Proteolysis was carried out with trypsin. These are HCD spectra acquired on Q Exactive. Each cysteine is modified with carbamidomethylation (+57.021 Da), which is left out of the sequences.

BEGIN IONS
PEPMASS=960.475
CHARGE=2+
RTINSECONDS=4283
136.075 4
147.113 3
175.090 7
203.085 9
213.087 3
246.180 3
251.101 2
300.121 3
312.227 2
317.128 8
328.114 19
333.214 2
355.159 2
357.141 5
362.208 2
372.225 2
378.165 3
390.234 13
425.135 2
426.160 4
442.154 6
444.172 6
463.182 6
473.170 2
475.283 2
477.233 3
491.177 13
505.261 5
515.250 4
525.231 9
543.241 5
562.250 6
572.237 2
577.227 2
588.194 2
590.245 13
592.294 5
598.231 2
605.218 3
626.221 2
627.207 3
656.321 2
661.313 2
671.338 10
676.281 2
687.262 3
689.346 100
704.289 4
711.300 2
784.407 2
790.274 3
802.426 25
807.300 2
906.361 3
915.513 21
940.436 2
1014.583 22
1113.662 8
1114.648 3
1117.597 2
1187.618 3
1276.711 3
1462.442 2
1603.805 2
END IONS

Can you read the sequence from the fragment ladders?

Precursor at m/z 960.475 and 2+, hence neutral mass 1918.935 Da.

y series, reading in from the C-terminus, initial value water plus a proton (19.018):
y1 147.113: +128.095 = K
y2 246.180: +99.067 = V
y3 333.214: +87.034 = S
y4 390.234: +57.020 = G
y5 505.261: +115.027 = D
y6 592.294: +87.033 = S
y7 689.346: +97.052 = P
y8 802.426: +113.080 = L/I
y9 915.513: +113.087 = L/I
y10 1014.583: +99.070 = V
y11 1113.662: +99.079 = V
y12 1276.711: +163.049 = Y
y 1603.805: +327.094 = residues not identified by this step
Subtract the last y ion from the whole peptide (MH+): 316.14 = perhaps C(+57.02) + R (order unknown)

b series, read from the N-terminus, beginning at a proton (1.007):
b2 203.085: +202.078 = perhaps A + M, or D + S, or T + T (order unknown)
b3 317.128: +114.043 = N
b 807.300: +490.172 = residues not identified by this step
b 906.361: +99.061 = V

These steps get as far as {202.078}N{327.094}YVVLLPSDGSVK, leaving the gaps open. Read L as L or I.

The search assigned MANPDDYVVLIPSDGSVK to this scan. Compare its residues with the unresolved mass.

MA accounts for the 202.078 gap (calc. 202.078).
PDD accounts for the 327.094 gap (calc. 327.107).
Total: 1918.935 Da calculated, 1918.935 Da from the precursor.

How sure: secure, 99%
Annotated peaks:
ion	m/z
y(7)	689.346
y(8)	802.426
y(10)	1014.583
y(9)	915.513
internal PDD	328.114
internal PDDY	491.177
internal PDDYV	590.245
y(4)	390.234
y(7)-H2O	671.338
b(2)	203.085
b(3)	317.128
y(11)	1113.662
a(2)	175.090
internal NPDD	442.154
internal PSDGS	444.172
y(5)	505.261
internal PSDGSV	543.241
internal PSDG	357.141
y(6)	592.294
immonium Y	136.075
internal DYVV	477.233
internal PSD	300.121
internal DYV	378.165
y(1)	147.113
internal PD	213.087
b(6)-NH3	627.207
y(12)	1276.711
b(7)-NH3	790.274
y(2)	246.180
b(8)	906.361
b(7)	807.300
y(3)	333.214
y(8)-H2O	784.407
b(6)-H2O	626.221
internal YVV	362.208
y(15)	1603.805
internal VVL	312.227
y(4)-H2O	372.225